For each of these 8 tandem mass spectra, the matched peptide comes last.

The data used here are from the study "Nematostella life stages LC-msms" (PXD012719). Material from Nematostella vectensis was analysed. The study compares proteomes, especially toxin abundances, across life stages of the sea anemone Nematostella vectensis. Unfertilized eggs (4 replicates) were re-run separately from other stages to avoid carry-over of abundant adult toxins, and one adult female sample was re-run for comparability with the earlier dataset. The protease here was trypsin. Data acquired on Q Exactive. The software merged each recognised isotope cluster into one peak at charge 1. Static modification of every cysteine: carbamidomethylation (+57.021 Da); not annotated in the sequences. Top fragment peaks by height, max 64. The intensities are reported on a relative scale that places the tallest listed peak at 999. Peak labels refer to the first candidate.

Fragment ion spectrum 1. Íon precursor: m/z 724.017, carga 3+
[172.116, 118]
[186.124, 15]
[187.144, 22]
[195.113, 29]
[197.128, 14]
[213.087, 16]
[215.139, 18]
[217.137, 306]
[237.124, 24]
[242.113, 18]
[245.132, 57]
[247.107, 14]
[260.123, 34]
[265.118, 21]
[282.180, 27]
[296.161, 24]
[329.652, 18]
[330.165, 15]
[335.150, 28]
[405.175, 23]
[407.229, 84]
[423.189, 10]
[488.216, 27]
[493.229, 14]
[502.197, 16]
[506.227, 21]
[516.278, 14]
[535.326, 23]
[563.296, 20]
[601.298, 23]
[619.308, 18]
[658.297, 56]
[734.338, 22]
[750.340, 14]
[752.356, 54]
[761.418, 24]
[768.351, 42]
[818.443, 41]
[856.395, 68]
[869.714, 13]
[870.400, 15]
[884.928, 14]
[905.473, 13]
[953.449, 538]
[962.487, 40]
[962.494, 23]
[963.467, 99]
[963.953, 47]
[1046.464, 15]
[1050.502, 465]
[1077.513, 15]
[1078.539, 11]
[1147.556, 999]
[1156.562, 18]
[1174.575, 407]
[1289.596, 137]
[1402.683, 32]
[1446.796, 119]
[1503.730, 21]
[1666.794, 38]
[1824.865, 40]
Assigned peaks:
m/z 1174.575: y11
m/z 217.137: a2
m/z 1289.596: y12
m/z 963.467: y18^2
m/z 407.229: y3
m/z 245.132: b2
m/z 768.351: b7
m/z 818.443: y7
m/z 1824.865: y17
m/z 1666.794: y15
m/z 260.123: int TGT
m/z 1402.683: y13
m/z 761.418: y6
m/z 535.326: y4
m/z 962.494: y9
m/z 1503.730: y14
m/z 242.113: int SGP
m/z 1156.562: y11-H2O
m/z 1077.513: y10
m/z 330.165: int TID
m/z 493.229: int YTID
m/z 750.340: b7-H2O
m/z 905.473: y8
m/z 423.189: int TGTY
Leading candidate: MITGTYTIDPDGSGPEKPYK, almost certain, 99%
Formula: C96H148N22O33S
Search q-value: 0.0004
Residues whose order the peaks leave open: M1-I2, G4-T5, P15-E16, P18-K20

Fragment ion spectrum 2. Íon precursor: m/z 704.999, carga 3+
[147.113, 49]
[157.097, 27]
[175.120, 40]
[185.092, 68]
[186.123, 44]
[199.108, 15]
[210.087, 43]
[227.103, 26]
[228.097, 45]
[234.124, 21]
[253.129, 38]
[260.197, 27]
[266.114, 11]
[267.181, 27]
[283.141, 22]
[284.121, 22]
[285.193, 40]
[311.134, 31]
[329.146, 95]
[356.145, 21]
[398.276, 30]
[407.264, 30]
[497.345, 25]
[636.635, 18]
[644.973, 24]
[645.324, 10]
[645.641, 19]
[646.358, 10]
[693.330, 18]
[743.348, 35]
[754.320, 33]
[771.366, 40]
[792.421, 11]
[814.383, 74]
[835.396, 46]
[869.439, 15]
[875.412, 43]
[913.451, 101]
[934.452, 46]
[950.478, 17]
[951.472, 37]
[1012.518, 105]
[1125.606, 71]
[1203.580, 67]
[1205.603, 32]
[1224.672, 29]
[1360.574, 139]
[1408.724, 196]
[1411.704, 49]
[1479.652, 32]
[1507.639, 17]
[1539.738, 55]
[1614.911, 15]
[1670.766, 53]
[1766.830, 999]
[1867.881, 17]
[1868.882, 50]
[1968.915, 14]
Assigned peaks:
m/z 1766.830: y15
m/z 329.146: b4-H2O
m/z 147.113: y1
m/z 1411.704: y12
m/z 835.396: y14^2
m/z 934.452: y16^2
m/z 228.097: b3-H2O
m/z 875.412: y15-NH3^2
m/z 407.264: y3
m/z 260.197: y2
m/z 227.103: int PE
m/z 356.145: int PEE
m/z 1867.881: y16
m/z 199.108: int TP
m/z 1968.915: y17
Leading candidate: GSTTPEEYNGGRDINDFIK, highly likely, 90%
Formula: C90H137N25O34
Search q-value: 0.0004
From protein: protein disulfide-isomerase (NEMVEDRAFT_v1g239368, A7RMG9)
Residues: 105-123
Residues whose order the peaks leave open: G1-S2, Y8-D16

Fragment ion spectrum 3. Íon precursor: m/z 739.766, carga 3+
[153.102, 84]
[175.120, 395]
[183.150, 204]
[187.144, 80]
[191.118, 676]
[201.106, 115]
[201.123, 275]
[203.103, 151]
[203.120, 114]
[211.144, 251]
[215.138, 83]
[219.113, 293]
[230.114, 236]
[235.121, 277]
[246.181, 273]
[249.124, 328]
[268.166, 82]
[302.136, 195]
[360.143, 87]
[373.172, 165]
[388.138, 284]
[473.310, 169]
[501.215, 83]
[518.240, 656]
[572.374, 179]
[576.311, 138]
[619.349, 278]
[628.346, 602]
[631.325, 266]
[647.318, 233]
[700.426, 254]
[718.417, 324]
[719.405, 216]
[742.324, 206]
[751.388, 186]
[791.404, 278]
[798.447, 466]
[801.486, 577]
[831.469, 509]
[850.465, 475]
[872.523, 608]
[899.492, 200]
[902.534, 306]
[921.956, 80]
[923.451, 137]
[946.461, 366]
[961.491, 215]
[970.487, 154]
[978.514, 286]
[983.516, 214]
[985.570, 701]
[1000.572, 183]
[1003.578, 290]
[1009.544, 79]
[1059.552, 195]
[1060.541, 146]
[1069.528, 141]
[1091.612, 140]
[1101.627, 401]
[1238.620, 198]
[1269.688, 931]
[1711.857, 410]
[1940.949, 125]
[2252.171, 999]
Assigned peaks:
m/z 985.570: b9-H2O
m/z 872.523: y8
m/z 801.486: y7
m/z 1101.627: y10
m/z 718.417: b6
m/z 902.534: b8
m/z 1003.578: b9
m/z 619.349: b5
m/z 246.181: y2
m/z 700.426: y6
m/z 1000.572: y9
m/z 572.374: y5
m/z 473.310: y4
Leading candidate: KYLDVVIATLTQATQVQVVK, almost certain, 99%
Formula: C101H173N25O30
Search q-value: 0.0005
From protein: Importin N-terminal domain-containing protein (NEMVEDRAFT_v1g182805, A7RWP4)
Residues: 730-749
Residues whose order the peaks leave open: K1-V5, I7-A8, Q17-V18, V19-K20

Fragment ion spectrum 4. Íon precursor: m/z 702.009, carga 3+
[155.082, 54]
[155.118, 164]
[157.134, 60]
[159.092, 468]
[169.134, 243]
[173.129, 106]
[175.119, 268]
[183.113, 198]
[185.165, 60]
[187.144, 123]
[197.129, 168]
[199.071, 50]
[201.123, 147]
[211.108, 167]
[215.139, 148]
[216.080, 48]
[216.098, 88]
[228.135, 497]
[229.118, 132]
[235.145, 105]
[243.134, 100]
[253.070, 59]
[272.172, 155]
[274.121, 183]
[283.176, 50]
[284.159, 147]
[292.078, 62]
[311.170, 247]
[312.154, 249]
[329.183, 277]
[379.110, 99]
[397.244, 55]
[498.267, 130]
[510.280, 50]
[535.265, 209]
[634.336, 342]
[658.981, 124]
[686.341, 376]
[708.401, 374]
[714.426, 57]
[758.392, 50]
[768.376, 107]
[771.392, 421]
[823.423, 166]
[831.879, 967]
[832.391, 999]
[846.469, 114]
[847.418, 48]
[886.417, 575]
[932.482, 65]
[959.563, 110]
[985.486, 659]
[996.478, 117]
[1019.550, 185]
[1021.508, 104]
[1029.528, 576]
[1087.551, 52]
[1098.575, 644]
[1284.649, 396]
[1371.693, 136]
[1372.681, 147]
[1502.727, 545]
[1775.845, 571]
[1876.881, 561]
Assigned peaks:
m/z 831.879: y13^2
m/z 985.486: y8
m/z 1098.575: y9
m/z 886.417: y7
m/z 1775.845: y14
m/z 1876.881: y15
m/z 1502.727: y12
m/z 228.135: b2
m/z 159.092: imm. W
m/z 771.392: y6
m/z 1284.649: y10
m/z 686.341: y11^2
m/z 634.336: y5
m/z 329.183: b3
m/z 175.119: y1
m/z 312.154: b3-NH3
m/z 311.170: b3-H2O
m/z 535.265: y4
m/z 183.113: int SI-H2O
m/z 274.121: int LC
m/z 197.129: int TL-H2O
m/z 211.108: b2-NH3
m/z 215.139: int TL
m/z 201.123: int SI
m/z 1371.693: y11
m/z 187.144: int TL-CO
m/z 173.129: int SI-CO
m/z 379.110: int CMS
m/z 216.098: int NT
m/z 292.078: int CM
Leading candidate: LNTLCMSWLVDHVCSIR, almost certain, 99%
Formula: C90H146N26O26S3
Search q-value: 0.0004
From protein: Phosphatase PP2A regulatory subunit A/Splicing factor 3B subunit 1-like HEAT repeat domain-containing protein (NEMVEDRAFT_v1g237453, A7SRI7)
Residues: 443-459
Residues whose order the peaks leave open: L1-N2, C14-I16

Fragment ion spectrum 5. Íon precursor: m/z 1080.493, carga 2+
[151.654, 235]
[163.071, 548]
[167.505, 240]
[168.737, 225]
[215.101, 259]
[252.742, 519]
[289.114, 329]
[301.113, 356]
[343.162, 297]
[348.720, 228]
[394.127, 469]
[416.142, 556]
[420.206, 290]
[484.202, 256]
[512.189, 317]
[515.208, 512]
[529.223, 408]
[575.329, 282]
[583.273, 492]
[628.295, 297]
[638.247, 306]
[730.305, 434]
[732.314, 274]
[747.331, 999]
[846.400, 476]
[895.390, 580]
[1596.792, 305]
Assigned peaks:
m/z 416.142: int DAND
m/z 163.071: y2
m/z 515.208: b5
m/z 583.273: y6
m/z 846.400: b8
m/z 394.127: int DDY
m/z 301.113: int DAN
m/z 289.114: y4-H2O
m/z 343.162: int NDI
m/z 628.295: b6
m/z 420.206: y5
m/z 215.101: b2
Leading candidate: VDANDIFAIGSLMDDYLGSSG, highly likely, 90%
Formula: C93H142N22O35S
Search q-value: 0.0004
From protein: DNA-directed RNA polymerase II subunit RPB7 (NEMVEDRAFT_v1g244053, A7SAY0)
Residues: 152-172
Residues whose order the peaks leave open: V1-D2, A3-D5, F7-A8, I9-D15, L17-S19, S20-G21

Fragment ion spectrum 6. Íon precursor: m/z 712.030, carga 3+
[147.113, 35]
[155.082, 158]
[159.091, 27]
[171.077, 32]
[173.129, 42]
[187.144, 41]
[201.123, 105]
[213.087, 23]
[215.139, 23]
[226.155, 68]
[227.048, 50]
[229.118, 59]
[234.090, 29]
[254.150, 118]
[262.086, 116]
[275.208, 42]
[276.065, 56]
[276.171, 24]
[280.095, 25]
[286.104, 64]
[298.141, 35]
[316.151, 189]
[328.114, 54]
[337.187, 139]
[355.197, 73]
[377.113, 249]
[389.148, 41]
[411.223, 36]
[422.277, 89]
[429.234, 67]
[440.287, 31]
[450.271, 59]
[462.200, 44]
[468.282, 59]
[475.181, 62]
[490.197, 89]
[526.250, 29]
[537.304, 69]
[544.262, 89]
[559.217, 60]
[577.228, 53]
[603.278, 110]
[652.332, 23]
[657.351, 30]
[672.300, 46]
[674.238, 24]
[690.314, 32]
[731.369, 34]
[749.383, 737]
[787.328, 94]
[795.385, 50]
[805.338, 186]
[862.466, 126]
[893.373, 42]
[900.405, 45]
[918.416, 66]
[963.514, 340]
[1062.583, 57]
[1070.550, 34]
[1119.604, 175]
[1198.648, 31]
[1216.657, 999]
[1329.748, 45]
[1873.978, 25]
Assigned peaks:
m/z 1216.657: y11
m/z 749.383: y6
m/z 963.514: y8
m/z 377.113: b3
m/z 316.151: int DLS
m/z 805.338: b7
m/z 1119.604: y10
m/z 155.082: int PG
m/z 862.466: y7
m/z 254.150: int PGV
m/z 262.086: b2
m/z 603.278: int PDDFK
m/z 201.123: int LS
m/z 787.328: b7-H2O
m/z 422.277: y3
m/z 490.197: b4
m/z 355.197: int PGVT
m/z 537.304: y4
m/z 429.234: int DLSL
m/z 918.416: b8
m/z 475.181: int PDDF
m/z 559.217: b5-H2O
m/z 468.282: int PGVTL
m/z 229.118: int DL
m/z 1062.583: y9
m/z 276.065: int CD
m/z 328.114: int PDD
m/z 577.228: b5
m/z 672.300: b6-H2O
m/z 1329.748: y12
m/z 900.405: b8-H2O
m/z 462.200: a4
m/z 173.129: int LS-CO
m/z 275.208: y2
m/z 187.144: int TL-CO
m/z 389.148: int CDL
m/z 147.113: y1
m/z 298.141: int DLS-H2O
m/z 731.369: y6-H2O
m/z 690.314: b6
m/z 1198.648: y11-H2O
m/z 234.090: a2
m/z 276.171: int FK
m/z 213.087: int PD
m/z 652.332: y5
m/z 215.139: int TL
Leading candidate: TCDLSLDIPGVTLPDDFKK, almost certain, 99%
Formula: C94H152N22O32S
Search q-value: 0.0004
From protein: Calponin-homology (CH) domain-containing protein (NEMVEDRAFT_v1g239614, A7RNL3)
Residues: 2522-2540
Residues whose order the peaks leave open: T1-C2

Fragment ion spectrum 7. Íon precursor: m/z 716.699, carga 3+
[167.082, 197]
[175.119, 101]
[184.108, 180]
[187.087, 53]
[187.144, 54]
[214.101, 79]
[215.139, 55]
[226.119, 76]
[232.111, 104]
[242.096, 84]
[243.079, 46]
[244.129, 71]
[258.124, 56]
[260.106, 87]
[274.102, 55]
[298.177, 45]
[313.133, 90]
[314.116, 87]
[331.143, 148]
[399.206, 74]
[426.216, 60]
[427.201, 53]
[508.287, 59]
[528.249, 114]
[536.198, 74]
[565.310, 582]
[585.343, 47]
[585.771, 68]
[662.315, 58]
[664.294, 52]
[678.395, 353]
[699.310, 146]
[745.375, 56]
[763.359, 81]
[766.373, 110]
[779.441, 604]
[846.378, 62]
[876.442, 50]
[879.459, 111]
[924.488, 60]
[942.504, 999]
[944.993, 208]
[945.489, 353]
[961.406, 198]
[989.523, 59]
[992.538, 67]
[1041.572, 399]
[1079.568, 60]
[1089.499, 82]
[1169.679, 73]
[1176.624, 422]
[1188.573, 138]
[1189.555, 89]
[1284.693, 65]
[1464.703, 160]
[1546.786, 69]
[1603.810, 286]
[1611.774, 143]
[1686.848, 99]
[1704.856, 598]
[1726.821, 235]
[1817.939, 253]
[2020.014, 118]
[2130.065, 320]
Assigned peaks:
m/z 942.504: y8
m/z 779.441: y7
m/z 1704.856: y15
m/z 565.310: y5
m/z 1041.572: y9
m/z 678.395: y6
m/z 945.489: y17^2+i
m/z 1603.810: y14
m/z 1817.939: y16
m/z 944.993: y17^2
m/z 961.406: b9-H2O
m/z 331.143: b3
m/z 699.310: b7-H2O
m/z 1188.573: b11-H2O
m/z 2020.014: y18
m/z 528.249: b5-NH3
m/z 232.111: a2
m/z 175.119: y1
m/z 1686.848: y15-H2O
m/z 313.133: b3-H2O
m/z 1189.555: b11-NH3
m/z 314.116: b3-NH3
m/z 260.106: b2
m/z 242.096: b2-H2O
m/z 1089.499: b10-H2O
m/z 244.129: int DK
m/z 1546.786: y13
m/z 1284.693: y11
m/z 846.378: b8-H2O
m/z 924.488: y8-H2O
m/z 426.216: b4-H2O
m/z 508.287: y4
m/z 215.139: int LT
m/z 274.102: int TGD
m/z 187.144: int LT-CO
m/z 427.201: b4-NH3
m/z 585.343: y10^2
m/z 243.079: b2-NH3
Leading candidate: QMALTGDFDKVYTIGSVFR, almost certain, 99%
Formula: C97H150N24O29S
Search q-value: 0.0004
From protein: Aspartate--tRNA ligase, cytoplasmic (NEMVEDRAFT_v1g205625, A7S265)
Residues: 260-278
Residues whose order the peaks leave open: D7-F8, S16-F18

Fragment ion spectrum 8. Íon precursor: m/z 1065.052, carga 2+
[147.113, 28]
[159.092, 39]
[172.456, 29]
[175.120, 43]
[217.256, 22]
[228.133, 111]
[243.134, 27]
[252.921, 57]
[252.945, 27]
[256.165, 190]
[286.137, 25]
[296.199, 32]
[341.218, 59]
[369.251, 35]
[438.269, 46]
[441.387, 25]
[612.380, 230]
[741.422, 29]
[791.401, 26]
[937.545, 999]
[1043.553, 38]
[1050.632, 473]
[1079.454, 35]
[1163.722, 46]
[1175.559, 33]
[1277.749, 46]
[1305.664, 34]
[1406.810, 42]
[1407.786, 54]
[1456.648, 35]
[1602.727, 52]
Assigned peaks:
m/z 937.545: y8
m/z 1050.632: y9
m/z 612.380: y5
m/z 228.133: int NI
m/z 341.218: int NIL
m/z 1163.722: y10
m/z 1277.749: y11
m/z 438.269: int NILP
m/z 175.120: y1
m/z 1406.810: y12
m/z 1079.454: b9
m/z 741.422: y6
m/z 243.134: int EL
Leading candidate: FSMDELENILPVEPNLLR, highly likely, 90%
Formula: C95H153N23O30S
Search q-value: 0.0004
From protein: EF-hand domain-containing protein (NEMVEDRAFT_v1g240187, A7RRJ7)
Residues: 73-90
Residues whose order the peaks leave open: F1-L6, P11-V12, P14-L17